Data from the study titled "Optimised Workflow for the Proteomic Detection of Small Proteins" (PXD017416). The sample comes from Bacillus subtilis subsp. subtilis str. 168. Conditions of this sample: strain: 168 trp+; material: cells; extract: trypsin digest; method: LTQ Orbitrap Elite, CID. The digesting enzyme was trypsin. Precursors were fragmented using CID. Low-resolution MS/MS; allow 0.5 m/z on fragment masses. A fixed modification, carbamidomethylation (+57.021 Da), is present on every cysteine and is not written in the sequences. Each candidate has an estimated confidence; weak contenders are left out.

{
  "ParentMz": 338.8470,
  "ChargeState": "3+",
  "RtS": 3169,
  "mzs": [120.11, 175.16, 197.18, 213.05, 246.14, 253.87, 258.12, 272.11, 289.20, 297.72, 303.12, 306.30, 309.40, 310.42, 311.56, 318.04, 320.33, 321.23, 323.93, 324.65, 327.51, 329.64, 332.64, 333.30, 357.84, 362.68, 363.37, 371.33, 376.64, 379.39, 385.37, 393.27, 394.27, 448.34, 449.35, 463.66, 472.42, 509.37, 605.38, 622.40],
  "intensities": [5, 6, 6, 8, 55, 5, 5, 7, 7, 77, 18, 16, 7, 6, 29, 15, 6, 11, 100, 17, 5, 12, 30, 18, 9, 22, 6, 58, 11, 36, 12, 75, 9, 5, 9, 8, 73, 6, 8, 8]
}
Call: AWHNLFAR - confident
Modified residues: none; Formula: C48H67N15O10; Calculated mass: 1013.5195 Da; Precursor error: -0.4 ppm; Matched intensity: 40%; Bonds covered: 6 of 7; Species: Bacillus subtilis; Precursor neutral mass: 1013.519 Da; Cleavage: one end was not made by the enzyme; Order not fixed by the main ion series: H3-N4
Fragment ions: 120.11 = imm(F), 175.16 = y(1), 197.18 = y(3)^2+, 246.14 = y(2), 253.87 = y(4)^2+, 258.12 = b(2), 311.56 = b(5)^2+, 379.39 = y(6)^2+, 385.37 = b(6)^2+, 393.27 = y(3), 394.27 = y(3) iso1, 472.42 = y(7)^2+, 509.37 = b(4), 622.40 = b(5)